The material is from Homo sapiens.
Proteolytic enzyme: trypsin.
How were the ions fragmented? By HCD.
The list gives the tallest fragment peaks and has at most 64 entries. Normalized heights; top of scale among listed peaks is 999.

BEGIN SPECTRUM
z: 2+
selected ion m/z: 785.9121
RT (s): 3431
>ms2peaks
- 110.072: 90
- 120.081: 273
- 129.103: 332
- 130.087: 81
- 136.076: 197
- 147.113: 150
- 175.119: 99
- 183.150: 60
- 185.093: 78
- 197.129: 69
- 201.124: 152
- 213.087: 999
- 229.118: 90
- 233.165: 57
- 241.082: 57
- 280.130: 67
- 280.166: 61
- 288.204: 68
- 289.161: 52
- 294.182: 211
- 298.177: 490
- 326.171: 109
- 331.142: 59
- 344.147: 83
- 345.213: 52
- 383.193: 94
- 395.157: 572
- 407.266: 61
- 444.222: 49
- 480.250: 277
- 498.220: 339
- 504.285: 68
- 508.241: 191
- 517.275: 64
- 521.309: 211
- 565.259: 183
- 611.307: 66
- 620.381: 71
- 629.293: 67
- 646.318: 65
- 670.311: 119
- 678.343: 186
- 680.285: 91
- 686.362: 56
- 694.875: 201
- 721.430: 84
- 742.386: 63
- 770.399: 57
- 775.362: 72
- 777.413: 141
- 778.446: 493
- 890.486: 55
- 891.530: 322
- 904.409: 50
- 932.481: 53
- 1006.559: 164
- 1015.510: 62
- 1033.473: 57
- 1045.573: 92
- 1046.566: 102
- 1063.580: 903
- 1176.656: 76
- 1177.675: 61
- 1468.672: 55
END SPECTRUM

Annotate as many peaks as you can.
147.113	y_1
294.182	y_2
407.266	y_3
521.309	y_4
620.381	y_5
721.430	y_6
778.446	y_7
891.530	y_8
1006.559	y_9
1063.580	y_10
1176.656	y_11
694.875	y_13^2+
280.130	b_3
395.157	b_4
508.241	b_5
565.259	b_6
680.285	b_7
129.103	y_1-H2O
130.087	y_1-NH3
504.285	y_4-NH3
1045.573	y_10-H2O
686.362	y_13-NH3^2+
775.362	b_8-H2O
185.093	int. PD-CO
201.124	int. TV
213.087	int. PD
229.118	int. DI
326.171	int. PDI
383.193	int. PDIG
498.220	int. PDIGD
611.307	int. PDIGDL
120.081	Imm-F

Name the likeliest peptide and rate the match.
[-17.0265]-QAPDIGDLGTVNLFK [secure]

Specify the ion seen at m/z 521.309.
The peak at m/z 521.309 is assigned to y_4, which represents the last 4 residues (NLFK), charge 1+.

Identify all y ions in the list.
y1, y2, y3, y4, y5, y6, y7, y8, y9, y10, y11 and y13.

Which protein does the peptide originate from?
Mediator of RNA polymerase II transcription subunit 17 (MED17, Q9NVC6), residues 264 to 278.

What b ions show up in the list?
b3, b4, b5, b6 and b7.